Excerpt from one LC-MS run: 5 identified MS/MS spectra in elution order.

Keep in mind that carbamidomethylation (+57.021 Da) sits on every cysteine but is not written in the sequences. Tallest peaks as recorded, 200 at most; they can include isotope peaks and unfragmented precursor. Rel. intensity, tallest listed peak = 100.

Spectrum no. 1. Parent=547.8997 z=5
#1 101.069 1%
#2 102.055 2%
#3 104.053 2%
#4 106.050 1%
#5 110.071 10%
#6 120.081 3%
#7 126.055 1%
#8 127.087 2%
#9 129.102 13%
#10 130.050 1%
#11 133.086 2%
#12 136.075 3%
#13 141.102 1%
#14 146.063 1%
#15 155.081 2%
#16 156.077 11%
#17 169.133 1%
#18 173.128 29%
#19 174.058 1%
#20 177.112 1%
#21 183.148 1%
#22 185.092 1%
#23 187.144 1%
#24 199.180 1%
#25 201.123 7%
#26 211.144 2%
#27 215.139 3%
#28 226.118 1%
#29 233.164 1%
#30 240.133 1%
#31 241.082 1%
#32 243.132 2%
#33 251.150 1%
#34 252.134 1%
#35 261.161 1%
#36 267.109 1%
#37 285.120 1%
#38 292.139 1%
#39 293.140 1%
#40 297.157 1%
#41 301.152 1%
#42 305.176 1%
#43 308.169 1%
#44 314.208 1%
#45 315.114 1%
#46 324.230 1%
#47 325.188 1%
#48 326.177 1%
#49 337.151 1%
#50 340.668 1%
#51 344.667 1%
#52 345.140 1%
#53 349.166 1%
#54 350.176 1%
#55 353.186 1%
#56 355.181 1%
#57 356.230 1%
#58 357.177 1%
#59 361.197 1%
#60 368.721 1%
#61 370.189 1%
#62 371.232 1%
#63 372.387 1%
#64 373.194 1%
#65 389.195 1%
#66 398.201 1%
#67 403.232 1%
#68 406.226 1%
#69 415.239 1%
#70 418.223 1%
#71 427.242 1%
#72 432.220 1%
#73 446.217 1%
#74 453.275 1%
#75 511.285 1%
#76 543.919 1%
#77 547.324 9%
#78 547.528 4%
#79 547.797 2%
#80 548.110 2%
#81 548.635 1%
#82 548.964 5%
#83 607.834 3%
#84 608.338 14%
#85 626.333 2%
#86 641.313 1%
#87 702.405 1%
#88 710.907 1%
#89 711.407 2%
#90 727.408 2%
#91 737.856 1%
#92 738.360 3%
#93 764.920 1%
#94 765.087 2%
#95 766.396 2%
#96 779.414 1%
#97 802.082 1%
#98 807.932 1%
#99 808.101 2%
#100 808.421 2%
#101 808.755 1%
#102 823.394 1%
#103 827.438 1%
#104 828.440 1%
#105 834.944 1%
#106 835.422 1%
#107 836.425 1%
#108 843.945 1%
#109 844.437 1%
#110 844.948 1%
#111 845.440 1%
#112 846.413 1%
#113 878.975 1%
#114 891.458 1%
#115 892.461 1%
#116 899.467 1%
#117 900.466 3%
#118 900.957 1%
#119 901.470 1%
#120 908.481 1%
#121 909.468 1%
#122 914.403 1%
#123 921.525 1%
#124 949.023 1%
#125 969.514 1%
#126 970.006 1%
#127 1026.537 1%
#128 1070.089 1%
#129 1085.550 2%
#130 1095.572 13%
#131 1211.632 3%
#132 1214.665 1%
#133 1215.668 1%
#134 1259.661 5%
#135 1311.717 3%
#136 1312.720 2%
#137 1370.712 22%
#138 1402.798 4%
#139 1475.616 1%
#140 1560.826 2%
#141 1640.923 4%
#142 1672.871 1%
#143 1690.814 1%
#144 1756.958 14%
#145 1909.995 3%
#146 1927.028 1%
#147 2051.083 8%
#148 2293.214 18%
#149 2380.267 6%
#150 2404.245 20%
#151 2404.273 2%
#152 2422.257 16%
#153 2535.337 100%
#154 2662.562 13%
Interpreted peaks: 156.077 y1 +H, 285.120 y2 +E, 398.201 y3 +L, 511.285 y4 +L, 608.338 y5 +P, 368.721 y6^2 +K, 2051.083 y17, 2293.214 y19 +NK, 2422.257 y20 +E, 1211.632 y20^2, 2535.337 y21 +I, 201.123 b2 +SL, 314.208 b3 +I, 843.945 b14^2, 267.109 y2-H2O, 2404.245 y20-H2O, 1259.661 y21-NH3^2, 834.944 b14-H2O^2, 899.467 b15-NH3^2, 173.128 a2, 183.148 PL-CO internal, 211.144 PL internal, 215.139 IE-CO internal, 243.132 IE internal, 324.230 PLL internal, 356.230 NKI internal, 357.177 IEN internal, 102.055 imm E, 110.071 imm H
Possible identities:
- SLIENKIESHRHELQGQKPLLEH (prob. 0.90)
Species: Homo sapiens; Precursor neutral mass: 2734.462 Da

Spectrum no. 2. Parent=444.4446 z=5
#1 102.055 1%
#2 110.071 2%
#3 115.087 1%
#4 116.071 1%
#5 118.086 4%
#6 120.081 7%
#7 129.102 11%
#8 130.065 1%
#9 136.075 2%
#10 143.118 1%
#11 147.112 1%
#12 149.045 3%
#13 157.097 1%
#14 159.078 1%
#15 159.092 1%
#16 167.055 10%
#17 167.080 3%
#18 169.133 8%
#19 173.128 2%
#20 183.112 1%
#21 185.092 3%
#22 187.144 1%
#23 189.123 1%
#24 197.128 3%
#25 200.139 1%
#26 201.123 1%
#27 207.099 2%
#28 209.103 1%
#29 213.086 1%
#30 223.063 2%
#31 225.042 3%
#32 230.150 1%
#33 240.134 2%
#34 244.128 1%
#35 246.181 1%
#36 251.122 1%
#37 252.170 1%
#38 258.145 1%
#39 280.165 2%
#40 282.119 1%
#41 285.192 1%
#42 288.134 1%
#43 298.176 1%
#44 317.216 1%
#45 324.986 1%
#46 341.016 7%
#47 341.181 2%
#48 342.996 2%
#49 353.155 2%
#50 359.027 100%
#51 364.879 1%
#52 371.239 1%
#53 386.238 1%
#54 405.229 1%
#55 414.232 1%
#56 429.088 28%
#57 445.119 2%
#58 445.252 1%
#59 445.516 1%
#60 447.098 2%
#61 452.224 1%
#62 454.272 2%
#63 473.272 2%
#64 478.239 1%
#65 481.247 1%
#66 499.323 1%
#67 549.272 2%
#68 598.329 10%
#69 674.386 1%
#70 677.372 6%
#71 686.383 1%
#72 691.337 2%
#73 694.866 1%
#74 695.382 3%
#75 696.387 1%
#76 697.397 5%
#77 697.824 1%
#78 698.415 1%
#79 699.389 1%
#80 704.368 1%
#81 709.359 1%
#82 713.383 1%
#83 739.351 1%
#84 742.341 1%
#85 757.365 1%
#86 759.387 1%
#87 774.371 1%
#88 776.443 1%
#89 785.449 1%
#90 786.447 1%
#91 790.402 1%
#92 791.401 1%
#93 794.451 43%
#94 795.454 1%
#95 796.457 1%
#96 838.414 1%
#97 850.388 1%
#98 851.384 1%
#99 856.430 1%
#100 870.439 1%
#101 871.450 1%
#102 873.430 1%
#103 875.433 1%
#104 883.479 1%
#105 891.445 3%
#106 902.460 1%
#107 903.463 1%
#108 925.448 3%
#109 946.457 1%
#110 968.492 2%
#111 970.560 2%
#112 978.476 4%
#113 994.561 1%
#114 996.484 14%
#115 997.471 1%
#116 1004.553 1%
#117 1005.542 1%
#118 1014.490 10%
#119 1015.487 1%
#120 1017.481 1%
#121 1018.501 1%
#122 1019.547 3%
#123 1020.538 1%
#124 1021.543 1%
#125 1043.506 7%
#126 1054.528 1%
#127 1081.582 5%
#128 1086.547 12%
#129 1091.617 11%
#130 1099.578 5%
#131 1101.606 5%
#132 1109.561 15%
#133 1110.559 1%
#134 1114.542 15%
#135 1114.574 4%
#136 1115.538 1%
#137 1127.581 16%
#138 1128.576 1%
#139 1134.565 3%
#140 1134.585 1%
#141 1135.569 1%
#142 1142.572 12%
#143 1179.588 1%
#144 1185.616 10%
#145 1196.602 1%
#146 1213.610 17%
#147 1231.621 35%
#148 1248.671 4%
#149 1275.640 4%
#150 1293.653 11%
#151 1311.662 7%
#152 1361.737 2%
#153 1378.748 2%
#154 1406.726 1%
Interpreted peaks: 118.086 y1 +V, 246.181 y2 +K, 317.216 y3 +A, 454.272 y4 +H, 598.329 y6 +GS, 697.397 y7 +V, 794.451 y8 +P, 994.561 y10 +SL, 1091.617 y11 +P, 258.145 b2 +EK, 386.238 b3 +K, 709.359 b6 +EGH, 856.430 b7 +F, 1014.490 b9 +SA, 1127.581 b10 +L, 1311.662 b12 +PS, 776.443 y8-H2O, 240.134 b2-H2O, 838.414 b7-H2O, 925.448 b8-H2O, 996.484 b9-H2O, 997.471 b9-NH3, 1109.561 b10-H2O, 1293.653 b12-H2O, 1406.726 b13-H2O, 704.368 b13-NH3^2, 102.055 a1, 230.150 a2, 244.128 VGS internal, 280.165 LPS-H2O internal, 282.119 GSH internal, 298.176 LPS internal, 341.181 PVGS internal, 353.155 GSHA internal, 452.224 KEGH internal, 478.239 PVGSH internal, 110.071 imm H, 120.081 imm F, 795.454 y8 isotope, 796.457 y8 2nd isotope, 1015.487 b9 isotope, 1110.559 b10-H2O isotope, 1128.576 b10 isotope
Possible identities:
- EKKEGHFSALPSLPVGSHAKV (prob. 0.99)
Species: Homo sapiens; Precursor neutral mass: 2217.187 Da

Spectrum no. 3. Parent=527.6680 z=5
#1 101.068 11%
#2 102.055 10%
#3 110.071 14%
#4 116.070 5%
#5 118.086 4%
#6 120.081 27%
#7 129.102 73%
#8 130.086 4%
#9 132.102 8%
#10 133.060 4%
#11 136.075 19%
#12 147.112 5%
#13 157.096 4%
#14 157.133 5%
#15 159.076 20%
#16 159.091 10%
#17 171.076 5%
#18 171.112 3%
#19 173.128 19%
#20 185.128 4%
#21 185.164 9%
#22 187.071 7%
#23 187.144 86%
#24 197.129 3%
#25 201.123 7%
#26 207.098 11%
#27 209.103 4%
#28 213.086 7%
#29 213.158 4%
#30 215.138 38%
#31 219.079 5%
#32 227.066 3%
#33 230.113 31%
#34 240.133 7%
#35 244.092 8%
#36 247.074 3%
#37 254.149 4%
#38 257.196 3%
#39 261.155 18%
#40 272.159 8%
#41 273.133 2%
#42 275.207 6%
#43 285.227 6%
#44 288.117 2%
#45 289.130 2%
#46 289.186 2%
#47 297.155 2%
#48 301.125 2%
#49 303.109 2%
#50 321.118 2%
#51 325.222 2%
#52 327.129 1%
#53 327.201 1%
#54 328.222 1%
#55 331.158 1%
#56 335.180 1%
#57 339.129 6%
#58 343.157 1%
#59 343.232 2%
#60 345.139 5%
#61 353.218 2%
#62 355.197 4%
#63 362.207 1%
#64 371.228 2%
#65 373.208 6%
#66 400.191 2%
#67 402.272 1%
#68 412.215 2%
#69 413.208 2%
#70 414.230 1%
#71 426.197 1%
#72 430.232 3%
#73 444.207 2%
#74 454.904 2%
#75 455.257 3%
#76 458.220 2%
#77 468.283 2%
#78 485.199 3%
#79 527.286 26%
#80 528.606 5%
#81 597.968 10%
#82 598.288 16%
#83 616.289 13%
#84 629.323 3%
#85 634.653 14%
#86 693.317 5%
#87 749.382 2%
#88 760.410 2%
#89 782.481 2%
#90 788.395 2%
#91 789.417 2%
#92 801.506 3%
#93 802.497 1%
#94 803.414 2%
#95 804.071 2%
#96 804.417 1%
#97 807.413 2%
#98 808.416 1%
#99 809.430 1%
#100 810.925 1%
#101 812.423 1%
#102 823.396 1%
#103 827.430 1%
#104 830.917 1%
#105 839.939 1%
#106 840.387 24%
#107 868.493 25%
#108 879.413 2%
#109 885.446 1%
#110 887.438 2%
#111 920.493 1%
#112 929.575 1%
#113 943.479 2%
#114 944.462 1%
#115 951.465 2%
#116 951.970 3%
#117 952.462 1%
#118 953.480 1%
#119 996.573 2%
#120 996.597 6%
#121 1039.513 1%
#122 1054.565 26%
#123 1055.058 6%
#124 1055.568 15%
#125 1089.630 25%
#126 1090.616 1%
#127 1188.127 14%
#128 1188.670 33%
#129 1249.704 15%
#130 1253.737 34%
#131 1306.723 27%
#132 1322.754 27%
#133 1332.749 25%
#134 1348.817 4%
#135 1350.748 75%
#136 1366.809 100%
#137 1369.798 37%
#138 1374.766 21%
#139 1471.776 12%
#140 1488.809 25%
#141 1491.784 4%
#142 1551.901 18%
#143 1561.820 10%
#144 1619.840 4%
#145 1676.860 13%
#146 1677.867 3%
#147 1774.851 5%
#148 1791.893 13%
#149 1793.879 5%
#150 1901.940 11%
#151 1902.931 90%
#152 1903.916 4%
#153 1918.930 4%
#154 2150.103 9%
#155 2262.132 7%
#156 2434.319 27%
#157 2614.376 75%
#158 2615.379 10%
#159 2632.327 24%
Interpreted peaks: 147.112 y1 +K, 275.207 y2 +K, 801.506 y7, 929.575 y8 +K, 1089.630 y9 +C, 1188.670 y10 +V, 1374.766 y11 +W, 1488.809 y12 +N, 1619.840 y13 +M, 1676.860 y14 +G, 1791.893 y15 +D, 597.968 y15^3, 2262.132 y20, 788.395 y21^3 +T, 159.076 b2 +SA, 272.159 b3 +L, 373.208 b4 +T, 430.232 b5 +G, 616.289 b7 +EG, 129.102 y1-H2O, 130.086 y1-NH3, 257.196 y2-H2O, 1471.776 y12-NH3, 1774.851 y15-NH3, 887.438 y15-H2O^2, 1901.940 y16-H2O, 1902.931 y16-NH3, 951.465 y16-H2O^2, 951.970 y16-NH3^2, 254.149 b3-H2O, 355.197 b4-H2O, 412.215 b5-H2O, 598.288 b7-H2O, 244.092 GEG internal, 288.117 TGE internal, 303.109 GMN internal, 343.157 VQD internal, 345.139 TGEG internal, 102.055 imm E, 159.091 imm W, 1677.867 y14 isotope
Possible identities:
- SALTGEGVQDGMNWVCKNVNAKKK (prob. 0.99)
Species: Homo sapiens; Precursor neutral mass: 2633.304 Da

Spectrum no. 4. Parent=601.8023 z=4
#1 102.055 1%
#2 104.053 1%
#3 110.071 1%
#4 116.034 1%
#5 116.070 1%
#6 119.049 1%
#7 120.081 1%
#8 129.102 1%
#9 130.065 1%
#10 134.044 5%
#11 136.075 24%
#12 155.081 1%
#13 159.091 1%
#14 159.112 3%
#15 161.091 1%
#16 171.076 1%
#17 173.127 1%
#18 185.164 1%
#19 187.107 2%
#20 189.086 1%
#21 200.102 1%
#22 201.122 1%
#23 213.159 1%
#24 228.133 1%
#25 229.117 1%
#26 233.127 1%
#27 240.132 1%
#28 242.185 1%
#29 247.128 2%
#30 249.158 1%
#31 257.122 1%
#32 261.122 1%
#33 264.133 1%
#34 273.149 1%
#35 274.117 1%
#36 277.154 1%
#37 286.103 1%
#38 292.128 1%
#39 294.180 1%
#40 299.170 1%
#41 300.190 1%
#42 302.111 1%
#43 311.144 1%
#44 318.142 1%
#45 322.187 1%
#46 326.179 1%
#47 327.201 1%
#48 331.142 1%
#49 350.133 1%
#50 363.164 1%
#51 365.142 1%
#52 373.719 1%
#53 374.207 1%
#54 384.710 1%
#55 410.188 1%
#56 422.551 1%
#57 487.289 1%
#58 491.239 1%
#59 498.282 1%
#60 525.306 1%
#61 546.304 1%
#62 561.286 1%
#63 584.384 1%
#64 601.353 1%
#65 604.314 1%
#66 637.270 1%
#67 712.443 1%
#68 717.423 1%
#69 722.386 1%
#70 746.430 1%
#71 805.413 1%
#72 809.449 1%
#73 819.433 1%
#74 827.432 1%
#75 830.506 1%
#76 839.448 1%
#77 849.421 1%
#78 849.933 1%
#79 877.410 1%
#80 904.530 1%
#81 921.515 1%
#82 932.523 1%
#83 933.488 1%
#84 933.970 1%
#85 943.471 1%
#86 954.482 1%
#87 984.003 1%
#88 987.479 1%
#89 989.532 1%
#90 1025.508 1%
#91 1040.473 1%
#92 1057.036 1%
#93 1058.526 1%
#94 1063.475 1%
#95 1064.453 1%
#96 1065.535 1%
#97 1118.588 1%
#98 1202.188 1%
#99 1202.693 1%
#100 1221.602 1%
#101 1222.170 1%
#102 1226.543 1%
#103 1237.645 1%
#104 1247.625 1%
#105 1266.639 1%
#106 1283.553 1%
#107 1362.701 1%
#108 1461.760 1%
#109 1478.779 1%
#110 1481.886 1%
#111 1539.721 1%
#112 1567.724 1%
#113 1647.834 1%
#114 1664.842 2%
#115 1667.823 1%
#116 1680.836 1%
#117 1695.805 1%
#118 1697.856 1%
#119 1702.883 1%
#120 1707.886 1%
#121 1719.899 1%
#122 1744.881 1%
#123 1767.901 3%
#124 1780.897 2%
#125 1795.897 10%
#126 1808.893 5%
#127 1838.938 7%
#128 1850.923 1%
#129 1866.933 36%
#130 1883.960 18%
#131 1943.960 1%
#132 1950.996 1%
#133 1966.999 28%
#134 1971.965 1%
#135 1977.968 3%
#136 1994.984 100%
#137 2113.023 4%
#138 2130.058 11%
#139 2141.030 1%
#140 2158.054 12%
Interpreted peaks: 134.044 y1 +D, 247.128 y2 +I, 410.188 y3 +Y, 187.107 b2 +SV, 300.190 b3 +L, 584.384 b5 +KR, 712.443 b6 +Q, 932.523 b8 +GY, 1118.588 b10 +GE, 1478.779 b13 +GFR, 1795.897 b15 +WM, 1866.933 b16 +A, 933.970 b16^2, 1994.984 b17 +Q, 2158.054 b18 +Y, 116.034 y1-H2O, 229.117 y2-H2O, 1461.760 b13-NH3, 1647.834 b14-NH3, 1977.968 b17-NH3, 2141.030 b18-NH3, 159.112 a2, 904.530 a8, 1767.901 a15, 1838.938 a16, 1966.999 a17, 2130.058 a18, 185.164 VL-CO internal, 200.102 AQ internal, 213.159 VL internal, 242.185 LK internal, 249.158 YI-CO internal, 264.133 QY-CO internal, 277.154 YI internal, 292.128 QY internal, 331.142 MAQ internal, 350.133 YGE internal, 363.164 AQY internal, 102.055 imm E, 104.053 imm M, 120.081 imm F, 136.075 imm Y, 159.091 imm W
Possible identities:
- SVLKRQGYGEGFRWMAQYID (prob. 0.90)
Species: Homo sapiens; Precursor neutral mass: 2403.180 Da

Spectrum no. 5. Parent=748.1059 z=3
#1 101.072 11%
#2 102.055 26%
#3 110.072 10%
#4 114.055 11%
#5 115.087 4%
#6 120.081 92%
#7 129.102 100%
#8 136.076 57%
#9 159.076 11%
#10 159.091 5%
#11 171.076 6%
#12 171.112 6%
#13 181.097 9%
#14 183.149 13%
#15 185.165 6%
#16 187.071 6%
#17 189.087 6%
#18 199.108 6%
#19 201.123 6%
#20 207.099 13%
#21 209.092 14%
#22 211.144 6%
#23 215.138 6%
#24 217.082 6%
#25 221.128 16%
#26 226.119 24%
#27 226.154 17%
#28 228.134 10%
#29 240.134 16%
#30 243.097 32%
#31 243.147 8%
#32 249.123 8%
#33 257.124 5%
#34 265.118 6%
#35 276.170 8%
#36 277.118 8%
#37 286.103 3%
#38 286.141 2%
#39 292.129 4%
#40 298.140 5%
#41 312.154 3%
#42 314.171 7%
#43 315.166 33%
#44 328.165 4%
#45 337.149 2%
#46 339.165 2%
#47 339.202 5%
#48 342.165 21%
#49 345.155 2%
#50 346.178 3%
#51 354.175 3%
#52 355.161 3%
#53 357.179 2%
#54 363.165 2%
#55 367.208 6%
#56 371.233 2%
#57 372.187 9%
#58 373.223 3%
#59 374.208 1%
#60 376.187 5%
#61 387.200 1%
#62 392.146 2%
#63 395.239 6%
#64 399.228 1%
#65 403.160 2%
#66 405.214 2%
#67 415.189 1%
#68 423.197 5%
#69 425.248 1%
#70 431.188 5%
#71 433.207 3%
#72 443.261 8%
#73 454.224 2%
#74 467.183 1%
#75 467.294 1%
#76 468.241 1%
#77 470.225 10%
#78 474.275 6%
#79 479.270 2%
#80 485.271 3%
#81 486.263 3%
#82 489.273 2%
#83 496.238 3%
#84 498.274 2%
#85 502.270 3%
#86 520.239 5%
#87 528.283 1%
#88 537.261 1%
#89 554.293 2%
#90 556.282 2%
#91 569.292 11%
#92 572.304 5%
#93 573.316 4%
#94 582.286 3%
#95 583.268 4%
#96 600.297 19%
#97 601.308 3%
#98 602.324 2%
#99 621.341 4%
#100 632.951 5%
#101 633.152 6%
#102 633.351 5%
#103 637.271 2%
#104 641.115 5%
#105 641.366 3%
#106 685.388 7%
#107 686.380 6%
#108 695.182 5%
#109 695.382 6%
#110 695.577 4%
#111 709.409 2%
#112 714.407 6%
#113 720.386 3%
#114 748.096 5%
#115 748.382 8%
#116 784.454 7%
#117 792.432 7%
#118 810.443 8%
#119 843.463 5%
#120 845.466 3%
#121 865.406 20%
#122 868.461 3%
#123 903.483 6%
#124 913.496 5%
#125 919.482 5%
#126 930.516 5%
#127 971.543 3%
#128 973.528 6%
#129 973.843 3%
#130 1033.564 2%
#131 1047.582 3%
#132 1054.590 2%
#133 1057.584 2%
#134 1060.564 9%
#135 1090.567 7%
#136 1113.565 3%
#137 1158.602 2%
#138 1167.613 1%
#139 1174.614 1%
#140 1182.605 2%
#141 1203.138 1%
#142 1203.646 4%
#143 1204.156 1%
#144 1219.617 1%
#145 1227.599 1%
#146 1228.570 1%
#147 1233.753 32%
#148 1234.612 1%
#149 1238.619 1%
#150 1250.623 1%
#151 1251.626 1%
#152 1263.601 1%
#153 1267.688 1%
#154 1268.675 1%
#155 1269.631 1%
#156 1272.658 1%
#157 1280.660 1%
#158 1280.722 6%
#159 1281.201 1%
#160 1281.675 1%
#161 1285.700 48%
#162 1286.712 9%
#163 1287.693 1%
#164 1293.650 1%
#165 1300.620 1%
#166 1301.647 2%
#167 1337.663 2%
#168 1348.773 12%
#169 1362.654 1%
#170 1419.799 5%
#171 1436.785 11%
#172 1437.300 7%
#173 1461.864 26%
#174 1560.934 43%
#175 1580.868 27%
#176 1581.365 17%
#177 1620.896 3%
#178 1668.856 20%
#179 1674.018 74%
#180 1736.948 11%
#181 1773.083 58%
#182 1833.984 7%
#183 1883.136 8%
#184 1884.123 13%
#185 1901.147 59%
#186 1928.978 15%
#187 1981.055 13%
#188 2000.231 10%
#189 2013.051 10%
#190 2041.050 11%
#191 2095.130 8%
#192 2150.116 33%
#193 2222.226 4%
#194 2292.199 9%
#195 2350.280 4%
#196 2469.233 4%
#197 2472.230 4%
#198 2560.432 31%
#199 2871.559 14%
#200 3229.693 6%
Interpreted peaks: 1233.753 y12, 1348.773 y13 +D, 1461.864 y14 +L, 1560.934 y15 +V, 1674.018 y16 +L, 1773.083 y17 +V, 1901.147 y18 +Q, 114.055 b1 +[Acetyl]-A, 243.097 b2 +E, 342.165 b3 +V, 470.225 b4 +Q, 569.292 b5 +V, 1883.136 y18-H2O, 1884.123 y18-NH3, 314.171 a3, 286.141 LDG internal, 339.165 EVQ-H2O internal, 357.179 EVQ internal, 101.072 imm Q, 102.055 imm E, 110.072 imm H
Possible identities:
- [Acetyl]-AEVQVLVLDGRGHLLGRLAAI (prob. 0.90)
Species: Homo sapiens; Precursor neutral mass: 2241.296 Da

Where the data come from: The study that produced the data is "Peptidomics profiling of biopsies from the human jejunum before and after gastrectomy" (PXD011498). Biological source: Homo sapiens. Prep note: protease digestion skipped. Acquired on Q Exactive.